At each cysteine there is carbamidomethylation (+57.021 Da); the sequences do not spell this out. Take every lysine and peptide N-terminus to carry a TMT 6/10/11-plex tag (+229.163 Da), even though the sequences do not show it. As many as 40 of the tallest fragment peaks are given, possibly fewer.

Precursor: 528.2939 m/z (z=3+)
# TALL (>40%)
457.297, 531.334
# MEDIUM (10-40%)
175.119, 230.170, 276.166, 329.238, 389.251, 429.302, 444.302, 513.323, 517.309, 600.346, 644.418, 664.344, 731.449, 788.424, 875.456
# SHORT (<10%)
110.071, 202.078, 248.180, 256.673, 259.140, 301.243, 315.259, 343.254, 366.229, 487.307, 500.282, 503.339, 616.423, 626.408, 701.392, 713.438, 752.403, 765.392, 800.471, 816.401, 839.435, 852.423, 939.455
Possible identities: {"ITSISSTM[Oxidation]QITR": "secure, 99%"}
Modifications: oxidation on M8; Molecular formula: C63[13C]4H120N17[15N]O23S; Monoisotopic mass: 1581.8599 Da; Intensity explained: 63%; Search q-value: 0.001; Neutral mass: 1581.860 Da; Order not shown by the fragments: none
Fragment assignments:
- 175.119: y1
- 276.166: y2
- 389.251: y3
- 517.309: y4
- 664.344: y5
- 765.392: y6
- 852.423: y7
- 939.455: y8
- 343.254: b1
- 444.302: b2
- 531.334: b3
- 644.418: b4
- 731.449: b5
- 259.140: y2-NH3
- 500.282: y4-NH3
- 600.346: y5-CH4SO
- 701.392: y6-CH4SO
- 788.424: y7-CH4SO
- 875.456: y8-CH4SO
- 513.323: b3-H2O
- 626.408: b4-H2O
- 713.438: b5-H2O
- 800.471: b6-H2O
- 315.259: a1
- 503.339: a3
- 616.423: a4
- 230.170: intact tag

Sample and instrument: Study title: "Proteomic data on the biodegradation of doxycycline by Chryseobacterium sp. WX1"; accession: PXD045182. Organism: Chryseobacterium sp. P567. Conditions of this sample: strain: WX1; material: cells; time: 24 h; medium: doxycycline degradation medium. Digestion of the proteins employed trypsin. Measured on Orbitrap Exploris 480 (HCD).